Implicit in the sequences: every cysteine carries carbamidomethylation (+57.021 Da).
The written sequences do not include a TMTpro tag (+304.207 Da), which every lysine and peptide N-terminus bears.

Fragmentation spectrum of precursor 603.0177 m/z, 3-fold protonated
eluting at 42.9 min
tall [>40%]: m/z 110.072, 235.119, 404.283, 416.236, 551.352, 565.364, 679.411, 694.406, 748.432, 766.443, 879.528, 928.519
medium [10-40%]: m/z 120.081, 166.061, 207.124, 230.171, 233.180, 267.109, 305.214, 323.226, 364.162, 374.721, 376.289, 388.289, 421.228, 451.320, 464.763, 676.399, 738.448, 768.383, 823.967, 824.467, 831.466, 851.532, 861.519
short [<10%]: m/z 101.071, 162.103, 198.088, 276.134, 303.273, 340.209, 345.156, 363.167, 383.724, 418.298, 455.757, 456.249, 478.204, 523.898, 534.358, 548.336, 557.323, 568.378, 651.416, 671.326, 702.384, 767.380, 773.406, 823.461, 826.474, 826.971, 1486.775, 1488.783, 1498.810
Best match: VFQSLPHENK (0.99)
Modifications: only the fixed ones; Formula: C70[13C]14H133N17[15N]4O22; Monoisotopic mass: 1806.0285 Da; Bonds covered: 9 of 9; Protein: Cystatin-B (CSTB, P04080); Precursor neutral mass: 1806.031 Da; Stretches of unproven order: none
Peak assignments: y1 = 451.320, y2 = 565.364, y3 = 694.406, y4 = 831.466, y4²⁺ = 416.236, y5 = 928.519, y5²⁺ = 464.763, y9²⁺ = 702.384, b1 = 404.283, b2 = 551.352, b3 = 679.411, b4 = 766.443, b5 = 879.528, b7²⁺ = 557.323, y2-NH3 = 548.336, y3-H2O = 676.399, y5-H2O²⁺ = 455.757, y5-NH3²⁺ = 456.249, b4-H2O = 748.432, b5-H2O = 861.519, a1 = 376.289, a3 = 651.416, a4 = 738.448, a5 = 851.532, int(PH-CO) = 207.124, int(PH) = 235.119, int(HE) = 267.109, int(FQ) = 276.134, int(FQS-H2O) = 345.156, int(FQS) = 363.167, int(PHE) = 364.162, int(PHEN) = 478.204, Imm-Q = 101.071, Imm-H = 110.072, Imm-F = 120.081, whole tag = 305.214

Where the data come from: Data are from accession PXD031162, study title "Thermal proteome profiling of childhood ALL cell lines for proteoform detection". The specimen is from Homo sapiens. Sample conditions: material: cells; health: childhood B cell precursor acute lymphoblastic leukemia; extract: soluble protein after heat treatment; fraction: 55. The proteins were cleaved with trypsin. Peptides were fragmented with HCD and the spectra were recorded on Q Exactive HF.